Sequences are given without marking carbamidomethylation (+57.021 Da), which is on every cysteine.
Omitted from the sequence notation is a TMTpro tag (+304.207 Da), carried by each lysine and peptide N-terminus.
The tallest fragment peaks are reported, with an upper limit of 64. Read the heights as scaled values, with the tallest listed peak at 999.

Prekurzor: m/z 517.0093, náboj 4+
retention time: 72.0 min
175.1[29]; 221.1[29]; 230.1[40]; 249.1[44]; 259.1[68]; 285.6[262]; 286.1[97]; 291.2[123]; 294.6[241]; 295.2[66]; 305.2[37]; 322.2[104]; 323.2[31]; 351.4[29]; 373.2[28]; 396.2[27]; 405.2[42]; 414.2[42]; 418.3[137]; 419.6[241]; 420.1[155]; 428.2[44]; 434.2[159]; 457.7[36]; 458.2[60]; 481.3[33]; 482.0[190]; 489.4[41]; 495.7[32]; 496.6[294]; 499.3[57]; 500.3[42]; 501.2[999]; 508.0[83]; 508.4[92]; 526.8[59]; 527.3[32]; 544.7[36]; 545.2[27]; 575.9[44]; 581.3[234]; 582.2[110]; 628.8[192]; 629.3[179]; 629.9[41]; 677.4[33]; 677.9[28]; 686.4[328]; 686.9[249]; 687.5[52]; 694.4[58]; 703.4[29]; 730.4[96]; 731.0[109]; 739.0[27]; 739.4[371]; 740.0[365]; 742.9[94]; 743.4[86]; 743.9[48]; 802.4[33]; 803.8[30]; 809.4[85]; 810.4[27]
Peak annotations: y1 +R 175.1 | y2 +F 322.2 | y4++ +EH 294.6 | y5 +D 703.4 | y6 +V 802.4 | y8++ +HL 526.8 | y10++ +GF 628.8 | y11++ +D 686.4 | y12++ +L 742.9 | b1 +E 434.2 | b2 +M[+15.9949] 581.3 | b3 +L 694.4 | b4 +D 809.4 | b10++ 739.4 | b10-H2O++ 730.4 | b2 iso1 582.2 | b4 iso1 810.4
Peptide: EM[+15.9949]LDGFHLVDEHFR
Estimated confidence: high, 99%
Monoisotopic mass: 2064.0060 Da; Mass error: +1.0 ppm; Share of listed intensity explained: 32%; Bond coverage: 10 of 13; Protein: Glucose-6-phosphate isomerase (pgi, A0A291Q622); Protein positions: 296-309; Precursor neutral mass: 2064.008 Da; Residues the ladder does not order: G5-F6, H7-L8, E11-H12

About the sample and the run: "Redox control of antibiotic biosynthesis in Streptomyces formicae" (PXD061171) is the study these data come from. The analysed material came from Streptomyces formicae. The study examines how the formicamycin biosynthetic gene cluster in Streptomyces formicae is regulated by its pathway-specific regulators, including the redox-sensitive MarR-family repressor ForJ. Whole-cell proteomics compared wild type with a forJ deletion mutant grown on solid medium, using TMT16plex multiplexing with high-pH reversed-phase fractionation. Experimental condition: material: whole-cell biomass; medium: SFM agar; time: 5 days growth. Protein digestion was performed with trypsin. Instrument: Orbitrap Eclipse; fragmentation: CID. Fragment masses are of low resolution, good to about 0.5 m/z.